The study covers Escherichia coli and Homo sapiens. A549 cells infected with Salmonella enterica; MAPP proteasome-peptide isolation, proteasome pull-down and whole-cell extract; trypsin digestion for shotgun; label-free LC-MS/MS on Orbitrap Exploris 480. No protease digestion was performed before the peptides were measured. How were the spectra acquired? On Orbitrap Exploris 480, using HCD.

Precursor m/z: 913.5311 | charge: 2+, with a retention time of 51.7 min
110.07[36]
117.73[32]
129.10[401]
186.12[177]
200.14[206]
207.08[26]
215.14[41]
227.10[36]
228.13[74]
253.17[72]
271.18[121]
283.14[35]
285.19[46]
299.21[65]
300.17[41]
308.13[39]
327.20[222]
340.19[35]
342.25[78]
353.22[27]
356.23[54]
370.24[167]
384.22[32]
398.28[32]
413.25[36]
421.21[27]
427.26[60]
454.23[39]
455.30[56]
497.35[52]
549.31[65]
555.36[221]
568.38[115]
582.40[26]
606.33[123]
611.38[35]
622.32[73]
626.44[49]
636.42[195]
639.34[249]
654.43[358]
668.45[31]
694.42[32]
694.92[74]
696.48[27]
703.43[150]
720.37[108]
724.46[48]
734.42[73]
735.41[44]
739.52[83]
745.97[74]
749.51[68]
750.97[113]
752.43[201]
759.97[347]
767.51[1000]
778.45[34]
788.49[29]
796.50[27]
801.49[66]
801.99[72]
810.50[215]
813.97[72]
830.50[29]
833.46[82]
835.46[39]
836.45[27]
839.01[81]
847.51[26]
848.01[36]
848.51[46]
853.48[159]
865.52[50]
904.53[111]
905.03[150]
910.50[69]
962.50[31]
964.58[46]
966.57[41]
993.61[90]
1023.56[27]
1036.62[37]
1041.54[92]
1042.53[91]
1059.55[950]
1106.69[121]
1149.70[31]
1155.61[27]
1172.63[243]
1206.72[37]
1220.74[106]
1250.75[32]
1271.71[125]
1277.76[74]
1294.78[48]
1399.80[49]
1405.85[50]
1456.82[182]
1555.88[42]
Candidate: AKAVGKVIPELNGKLTGM
Estimated confidence: 50%
Other possibilities: AKAVGKVLPELNGKLTGM (confidence 50%)
These differ only by I and L, which have the same mass.
Observed mass: 1825.048 Da
Peak labels under the best match:
b8	767.51
y10	1059.55
b7	654.43
b15++	759.97
int(PELNGK)	639.34
y11	1172.63
b6	555.36
b16++	810.50
b2	200.14
b7-H2O	636.42
y14	1456.82
int(GK)	186.12
b4	370.24
prec-NH3++	905.03
b14++	703.43
y12	1271.71
y6	606.33
b3	271.18
b11	1106.69
b15-H2O++	750.97
prec-H2O++	904.53
y7	720.37
b12	1220.74
y10-H2O	1041.54
y10-NH3	1042.53
b10	993.61
a8	739.52
y8	833.46
b17++	839.01
a4	342.25
b13	1277.76
b14-NH3++	694.92
int(LN)	228.13
b3-H2O	253.17
b16-NH3++	801.99
y16++	813.97
b8-H2O	749.51
b16-H2O++	801.49
int(KAV)	299.21
y5	549.31
b5	427.26
int(KAVG)	356.23
b14	1405.85
y13	1399.80
a7	626.44
int(VGK)	285.19
y15	1555.88
int(NGK)	300.17
int(LT)	215.14
int(PELN)	454.23
y3	308.13
int(PE)	227.10
int(LNGK)	413.25
int(IPE)	340.19
y15++	778.45
b14-H2O++	694.42
int(GKVI)	398.28
y9	962.50
b4-NH3	353.22
y11-NH3	1155.61
y4	421.21
y2	207.08